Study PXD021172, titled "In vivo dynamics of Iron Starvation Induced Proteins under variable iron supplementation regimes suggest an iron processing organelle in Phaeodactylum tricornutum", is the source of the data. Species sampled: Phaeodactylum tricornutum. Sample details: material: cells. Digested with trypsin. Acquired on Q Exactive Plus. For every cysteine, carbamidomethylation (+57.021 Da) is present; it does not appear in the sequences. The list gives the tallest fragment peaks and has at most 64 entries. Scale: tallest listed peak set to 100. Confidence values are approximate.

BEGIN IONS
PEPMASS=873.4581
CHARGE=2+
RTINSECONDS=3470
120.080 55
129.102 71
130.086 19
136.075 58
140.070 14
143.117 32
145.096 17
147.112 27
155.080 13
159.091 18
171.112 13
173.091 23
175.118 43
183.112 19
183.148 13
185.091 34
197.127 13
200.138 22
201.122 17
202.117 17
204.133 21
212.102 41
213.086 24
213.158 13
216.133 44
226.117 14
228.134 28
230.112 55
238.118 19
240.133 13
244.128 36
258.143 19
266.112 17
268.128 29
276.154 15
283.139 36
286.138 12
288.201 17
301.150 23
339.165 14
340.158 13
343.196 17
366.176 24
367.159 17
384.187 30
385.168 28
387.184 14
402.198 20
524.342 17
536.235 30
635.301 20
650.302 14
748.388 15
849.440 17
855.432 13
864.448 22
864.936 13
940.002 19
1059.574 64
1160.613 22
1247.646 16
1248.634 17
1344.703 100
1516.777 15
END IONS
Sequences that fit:
1. QTATPSTPLTLVMEEK, very likely, 90%
Formula: C75H128N18O27S; Mass error: +5.7 ppm; Source protein: Coatomer subunit delta (COPdelta, B7GAY9); Taxon: Phaeodactylum tricornutum; Neutral mass: 1744.902 Da; Order taken from the database: Q1-T2, P8-L9, M13-E14
What each peak is:
- y1, 147.112
- y2, 276.154
- y4, 536.235
- y5, 635.301
- y6, 748.388
- y7, 849.440
- y9, 1059.574
- y10, 1160.613
- y11, 1247.646
- y12, 1344.703
- y14, 1516.777
- b2, 230.112
- b3, 301.150
- b4, 402.198
- y1-H2O, 129.102
- y1-NH3, 130.086
- y2-H2O, 258.143
- y3-H2O, 387.184
- b2-H2O, 212.102
- b2-NH3, 213.086
- b3-H2O, 283.139
- b4-H2O, 384.187
- b4-NH3, 385.168
- a2, 202.117
- precursor-H2O 2+, 864.448
- precursor-NH3 2+, 864.936
- internal-TA-CO, 145.096
- internal-TA-H2O, 155.080
- internal-TA, 173.091
- internal-PS, 185.091
- internal-LV, 213.158
- internal-TPS-H2O, 268.128
- internal-TPS, 286.138
- internal-PLTLV, 524.342